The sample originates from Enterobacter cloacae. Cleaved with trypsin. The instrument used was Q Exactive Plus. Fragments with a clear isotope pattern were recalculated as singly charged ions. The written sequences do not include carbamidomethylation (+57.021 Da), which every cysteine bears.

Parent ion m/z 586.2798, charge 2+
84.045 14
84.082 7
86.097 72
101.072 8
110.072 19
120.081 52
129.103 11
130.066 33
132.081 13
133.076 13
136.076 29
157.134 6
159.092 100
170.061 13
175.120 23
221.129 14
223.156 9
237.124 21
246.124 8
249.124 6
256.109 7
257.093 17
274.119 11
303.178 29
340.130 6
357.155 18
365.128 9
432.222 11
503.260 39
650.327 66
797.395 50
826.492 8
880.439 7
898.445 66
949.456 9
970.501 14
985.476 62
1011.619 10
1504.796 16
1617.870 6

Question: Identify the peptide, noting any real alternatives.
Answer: WSTFFAEQR
Certainty: 0.99

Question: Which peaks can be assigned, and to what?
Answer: 84.045 -> immonium E-H2O | 101.072 -> immonium Q | 120.081 -> immonium F | 159.092 -> immonium W | 175.120 -> y(1)+ | 221.129 -> internal TF-CO | 246.124 -> a(2)+ | 249.124 -> internal TF | 256.109 -> b(2)-H2O+ | 274.119 -> b(2)+ | 303.178 -> y(2)+ | 357.155 -> b(3)-H2O+ | 432.222 -> y(3)+ | 503.260 -> y(4)+ | 650.327 -> y(5)+ | 797.395 -> y(6)+ | 880.439 -> y(7)-H2O+ | 898.445 -> y(7)+ | 985.476 -> y(8)+

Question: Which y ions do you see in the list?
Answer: y1, y2, y3, y4, y5, y6, y7 and y8.